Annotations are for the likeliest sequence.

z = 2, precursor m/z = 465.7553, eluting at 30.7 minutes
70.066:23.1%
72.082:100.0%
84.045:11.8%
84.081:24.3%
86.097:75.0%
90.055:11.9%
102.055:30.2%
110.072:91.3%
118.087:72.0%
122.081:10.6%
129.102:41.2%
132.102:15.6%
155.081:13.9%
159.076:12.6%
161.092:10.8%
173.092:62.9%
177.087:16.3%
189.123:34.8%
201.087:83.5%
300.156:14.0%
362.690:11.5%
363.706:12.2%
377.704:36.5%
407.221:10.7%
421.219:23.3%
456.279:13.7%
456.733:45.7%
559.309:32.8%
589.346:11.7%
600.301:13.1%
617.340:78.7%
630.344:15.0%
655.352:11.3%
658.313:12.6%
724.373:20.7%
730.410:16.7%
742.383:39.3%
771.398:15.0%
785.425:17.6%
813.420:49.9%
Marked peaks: 118.087 is y(1) +V; 189.123 is y(2) +A; 617.340 is y(6); 730.410 is y(7) +L; 201.087 is b(2) +AE; 655.352 is b(6); 742.383 is b(7) +S; 813.420 is b(8) +A; 407.221 is b(8)^2; 600.301 is y(6)-17; 724.373 is b(7)-18; 362.690 is b(7)-18^2; 173.092 is a(2); 785.425 is a(8); 159.076 is int. AS; 72.082 is Imm-V; 84.045 is Imm-E-18; 86.097 is Imm-L/I; 102.055 is Imm-E
Peptide call: AELRNASAV
How sure: 99%
Modified residues: none
Chemical formula: C38H67N13O14
Calculated monoisotopic mass: 929.4930 Da
Explained intensity: 60%
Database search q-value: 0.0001
Observed mass: 929.496 Da
Order not shown by the fragments: A1-E2, R4-A6

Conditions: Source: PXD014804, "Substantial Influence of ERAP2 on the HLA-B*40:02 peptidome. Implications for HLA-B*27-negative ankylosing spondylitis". Species sampled: Homo sapiens. The study asks how the aminopeptidase ERAP2 shapes the peptide repertoire presented by HLA-B*40:02, an MHC class I allele linked to ankylosing spondylitis. HLA-B*40:02-bound peptides from wild-type and CRISPR ERAP2-knockout C1R-B*40:02 transfectant cells were compared by label-free quantitative LC-MS/MS, with three independent preparations per cell line. Recorded for this sample: strain: HMy2.C1R transfected with HLA-B*40:02; material: B lymphoblastoid cells; extract: HLA class I-bound peptides (W6/32 immunoaffinity, acid elution). Sample preparation did not include digestion with a protease. For these measurements the instrument was Q Exactive and fragmentation was done by HCD.